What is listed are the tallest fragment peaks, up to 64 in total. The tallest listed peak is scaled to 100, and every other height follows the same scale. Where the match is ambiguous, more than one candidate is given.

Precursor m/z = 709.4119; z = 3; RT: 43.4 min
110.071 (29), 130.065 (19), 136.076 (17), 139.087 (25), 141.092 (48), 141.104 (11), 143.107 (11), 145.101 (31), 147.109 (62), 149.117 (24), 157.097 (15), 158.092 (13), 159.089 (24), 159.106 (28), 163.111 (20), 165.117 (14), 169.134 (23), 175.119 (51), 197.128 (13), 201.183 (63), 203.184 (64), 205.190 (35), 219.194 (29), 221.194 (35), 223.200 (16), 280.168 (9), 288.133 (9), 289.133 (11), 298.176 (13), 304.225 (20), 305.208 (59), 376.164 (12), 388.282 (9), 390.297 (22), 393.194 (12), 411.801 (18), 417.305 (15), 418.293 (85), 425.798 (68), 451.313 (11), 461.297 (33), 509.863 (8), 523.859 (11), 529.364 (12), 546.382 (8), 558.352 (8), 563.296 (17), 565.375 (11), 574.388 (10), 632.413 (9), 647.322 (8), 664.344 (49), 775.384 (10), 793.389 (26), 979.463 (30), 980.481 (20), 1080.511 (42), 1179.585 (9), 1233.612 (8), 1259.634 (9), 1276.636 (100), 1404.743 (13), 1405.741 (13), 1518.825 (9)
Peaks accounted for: 175.119 y1, 393.194 y3, 563.296 y5, 664.344 y6, 793.389 y7, 979.463 y8, 1080.511 y9, 1179.585 y10, 1276.636 y11, 418.293 b1, 425.798 b2(2+), 523.859 b4(2+), 574.388 b5(2+), 158.092 y1-NH3, 289.133 y2-NH3, 376.164 y3-NH3, 647.322 y6-NH3, 775.384 y7-H2O, 565.375 b5-H2O(2+), 390.297 a1, 169.134 internal PV-CO, 197.128 internal PV, 288.133 internal TW, 298.176 internal PVT, 159.089 imm(W)
Best candidate: [+304.2054]-IK[+304.2054]PVTWETGISMR
Confidence: 99%
Modified residues: an iTRAQ 8-plex tag on the N-terminus and an iTRAQ 8-plex tag on K2
Monoisotopic mass: 2125.2179 Da
Precursor error: -1.9 ppm
Matched intensity: 43%

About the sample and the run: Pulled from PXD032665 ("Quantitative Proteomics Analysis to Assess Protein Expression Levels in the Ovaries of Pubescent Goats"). Source organism: Capra hircus. The protease here was trypsin. The instrument in this experiment was Q Exactive HF.